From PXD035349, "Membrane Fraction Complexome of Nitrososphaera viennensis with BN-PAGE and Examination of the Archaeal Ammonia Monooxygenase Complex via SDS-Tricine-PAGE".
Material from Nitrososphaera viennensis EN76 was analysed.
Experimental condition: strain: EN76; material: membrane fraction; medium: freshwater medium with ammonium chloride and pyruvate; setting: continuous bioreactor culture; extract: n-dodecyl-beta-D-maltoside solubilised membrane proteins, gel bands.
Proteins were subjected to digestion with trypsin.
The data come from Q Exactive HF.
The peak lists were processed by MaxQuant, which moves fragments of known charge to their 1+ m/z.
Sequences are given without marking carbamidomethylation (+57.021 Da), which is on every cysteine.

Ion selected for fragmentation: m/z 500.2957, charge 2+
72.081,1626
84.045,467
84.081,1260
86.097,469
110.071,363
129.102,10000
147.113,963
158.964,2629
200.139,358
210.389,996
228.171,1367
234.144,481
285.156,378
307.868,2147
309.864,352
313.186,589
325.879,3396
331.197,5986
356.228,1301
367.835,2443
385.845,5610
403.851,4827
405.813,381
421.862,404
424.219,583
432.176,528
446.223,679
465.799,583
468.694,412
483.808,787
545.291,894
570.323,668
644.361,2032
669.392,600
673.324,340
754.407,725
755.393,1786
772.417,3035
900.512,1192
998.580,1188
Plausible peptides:
#1 VKQVVDPSK, 0.99
Theoretical neutral mass: 998.5760 Da
Share of listed intensity explained: 54%
Bond coverage: 8 of 8
Protein's organism: Nitrososphaera viennensis
Residues whose order the peaks leave open: none
Interpreted peaks: 72.081: V immonium, 84.045: Q-NH3 immonium, 84.081: K-NH3 immonium, 129.102: y1-H2O, 147.113: y1, 228.171: b2, 234.144: y2, 313.186: y3-H2O, 331.197: y3, 356.228: b3, 446.223: y4, 545.291: y5, 644.361: y6, 669.392: b6, 754.407: y7-H2O, 755.393: y7-NH3, 772.417: y7, 900.512: y8